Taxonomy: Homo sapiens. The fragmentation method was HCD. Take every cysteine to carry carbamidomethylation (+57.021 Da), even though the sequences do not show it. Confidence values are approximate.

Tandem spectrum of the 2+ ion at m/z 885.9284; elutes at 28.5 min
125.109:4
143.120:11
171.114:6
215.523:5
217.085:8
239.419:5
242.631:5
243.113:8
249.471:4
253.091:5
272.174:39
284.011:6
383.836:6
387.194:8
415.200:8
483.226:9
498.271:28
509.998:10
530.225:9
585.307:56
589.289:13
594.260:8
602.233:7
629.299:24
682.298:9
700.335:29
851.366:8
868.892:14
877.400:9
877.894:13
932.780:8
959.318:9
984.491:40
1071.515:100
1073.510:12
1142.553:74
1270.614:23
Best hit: (carb)-VDTNRASVGQDSPEPR (probable, 90%)
Elemental formula: C70H115N25O29 | Calculated mass: 1769.8293 Da | Precursor error: +7.3 ppm | Matched intensity: 66% | Bond coverage: 7 of 15 | Protein match: Plexin domain-containing protein 2 (PLXDC2, Q6UX71) | Protein positions: 75-90 | Protein's organism: Homo sapiens
Peak identities: 272.174 [y2], 498.271 [y4], 585.307 [y5], 984.491 [y9], 1142.553 [y11], 629.299 [b5], 700.335 [b6], 1071.515 [b10], 877.400 [parent-NH3²⁺], 217.085 [int DT], 877.894 [parent-NH3²⁺ iso1]